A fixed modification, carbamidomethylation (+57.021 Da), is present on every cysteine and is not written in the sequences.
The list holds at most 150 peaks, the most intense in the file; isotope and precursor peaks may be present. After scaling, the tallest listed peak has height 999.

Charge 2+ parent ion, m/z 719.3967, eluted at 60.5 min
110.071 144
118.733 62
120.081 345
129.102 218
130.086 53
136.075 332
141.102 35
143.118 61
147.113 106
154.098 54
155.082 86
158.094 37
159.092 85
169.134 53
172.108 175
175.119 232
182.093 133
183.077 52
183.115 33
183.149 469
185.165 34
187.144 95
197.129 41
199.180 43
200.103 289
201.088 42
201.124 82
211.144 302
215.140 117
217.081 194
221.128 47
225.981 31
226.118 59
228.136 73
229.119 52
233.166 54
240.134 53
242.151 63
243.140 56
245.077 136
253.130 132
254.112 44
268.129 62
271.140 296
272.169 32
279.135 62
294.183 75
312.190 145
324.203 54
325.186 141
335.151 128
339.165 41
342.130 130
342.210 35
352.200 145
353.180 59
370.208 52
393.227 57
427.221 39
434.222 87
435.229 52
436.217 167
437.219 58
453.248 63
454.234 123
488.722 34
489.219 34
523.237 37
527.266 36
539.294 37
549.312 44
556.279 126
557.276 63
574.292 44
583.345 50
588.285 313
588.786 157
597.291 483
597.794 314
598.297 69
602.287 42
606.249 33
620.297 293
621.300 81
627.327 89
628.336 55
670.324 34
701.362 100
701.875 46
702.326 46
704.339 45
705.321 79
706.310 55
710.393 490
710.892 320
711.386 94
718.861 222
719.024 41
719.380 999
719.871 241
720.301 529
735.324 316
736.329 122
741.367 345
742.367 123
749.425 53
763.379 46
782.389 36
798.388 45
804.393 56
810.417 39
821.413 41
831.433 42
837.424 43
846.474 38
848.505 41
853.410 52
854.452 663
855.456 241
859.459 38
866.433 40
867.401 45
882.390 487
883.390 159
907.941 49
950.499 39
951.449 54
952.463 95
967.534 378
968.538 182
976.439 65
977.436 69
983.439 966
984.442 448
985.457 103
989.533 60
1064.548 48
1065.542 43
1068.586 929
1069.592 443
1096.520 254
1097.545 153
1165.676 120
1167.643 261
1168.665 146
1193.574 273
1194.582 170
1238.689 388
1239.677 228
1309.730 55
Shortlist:
* QAAVTILNAYFAR, confident, 99%
Mods: none | Theoretical neutral mass: 1436.7776 Da | Precursor mass error: +0.9 ppm | Bonds covered: 10 of 12 | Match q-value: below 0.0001
Labelled peaks:
imm F: 120.081
imm Y: 136.075
y(1)-NH3+: 158.094
a(2)+: 172.108
y(1)+: 175.119
b(2)-H2O+: 182.093
b(2)-NH3+: 183.077
TI-CO internal: 187.144
TI-H2O internal: 197.129
b(2)+: 200.103
VT internal: 201.124
TI internal: 215.140
LN internal: 228.136
AAV internal: 242.151
b(3)-H2O+: 253.130
b(3)-NH3+: 254.112
b(3)+: 271.140
b(4)-H2O+: 352.200
b(4)-NH3+: 353.180
b(4)+: 370.208
y(3)+: 393.227
b(5)-H2O+: 453.248
b(5)-NH3+: 454.234
y(5)+: 627.327
y(5)+ iso1: 628.336
p-H2O++: 710.393
p-H2O++ iso1: 710.892
y(6)+: 741.367
y(6)+ iso1: 742.367
y(7)-NH3+: 837.424
y(7)+: 854.452
y(7)+ iso1: 855.456
y(8)-NH3+: 950.499
y(8)+: 967.534
y(8)+ iso1: 968.538
y(9)+: 1068.586
y(9)+ iso1: 1069.592
y(10)+: 1167.643
y(11)+: 1238.689
y(12)+: 1309.730
Apparently also in the isolation window: DEPLTFDWVCR/2 at m/z 719.33, with b(2)+ 245.077, y(2)+ 335.151, b(3)+ 342.130, y(4)+ 620.297, y(5)+ 735.324, y(6)+ 882.390, y(7)+ 983.439, y(8)+ 1096.520, y(9)+ 1193.574

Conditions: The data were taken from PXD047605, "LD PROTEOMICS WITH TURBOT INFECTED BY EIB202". Organism of origin: Scophthalmus maximus. Conditions of this sample: material: liver lipid droplets; time: 48 hours post-injection; treatment: PBS injection (control). Proteins were subjected to digestion with trypsin. Fragmentation was carried out by HCD, with Q Exactive HF as the instrument.